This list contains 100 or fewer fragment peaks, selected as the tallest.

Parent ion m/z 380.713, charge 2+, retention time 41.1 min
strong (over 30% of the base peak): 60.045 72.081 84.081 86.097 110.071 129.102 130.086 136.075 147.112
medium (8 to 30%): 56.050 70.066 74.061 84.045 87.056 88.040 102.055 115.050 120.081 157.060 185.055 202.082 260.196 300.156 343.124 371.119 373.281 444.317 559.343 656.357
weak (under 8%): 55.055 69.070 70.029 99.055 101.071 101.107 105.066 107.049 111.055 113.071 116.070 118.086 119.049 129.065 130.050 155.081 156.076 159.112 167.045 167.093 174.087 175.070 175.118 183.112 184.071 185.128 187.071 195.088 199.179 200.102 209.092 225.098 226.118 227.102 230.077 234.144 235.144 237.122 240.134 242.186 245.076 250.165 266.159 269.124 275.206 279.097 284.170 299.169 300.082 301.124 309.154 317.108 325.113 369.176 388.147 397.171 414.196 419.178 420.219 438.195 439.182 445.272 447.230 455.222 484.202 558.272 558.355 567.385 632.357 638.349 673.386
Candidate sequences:
1. SNDALIK: 0.99
Modifications: none
Calculated monoisotopic mass: 759.4127 Da
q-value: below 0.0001
Protein match: Fatty acid synthase subunit alpha (FAS2, P19097)
Species: Saccharomyces cerevisiae
Fragment annotation:
60.05: a1
84.08: K-NH3 immonium
86.10: L/I immonium
87.06: N immonium
88.04: D immonium
101.11: K immonium
129.10: y1-H2O
130.09: y1-NH3
147.11: y1
174.09: a2
184.07: b2-H2O
185.06: b2-NH3
185.13: AL internal
187.07: DA internal
202.08: b2
230.08: ND internal
242.19: y2-H2O
260.20: y2
300.08: b3-NH3
300.16: DAL internal
317.11: b3
371.12: b4-NH3
373.28: y3
388.15: b4
414.20: NDAL internal
444.32: y4
484.20: b5-NH3
559.34: y5
656.36: y6-NH3
673.39: y6

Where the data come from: The sample derives from Saccharomyces cerevisiae. Recorded for this sample: material: whole cell lysate, affinity pulldown eluate; medium: YPD; time: mid-exponential phase. Protein cleavage by trypsin. The spectra were recorded on Q Exactive.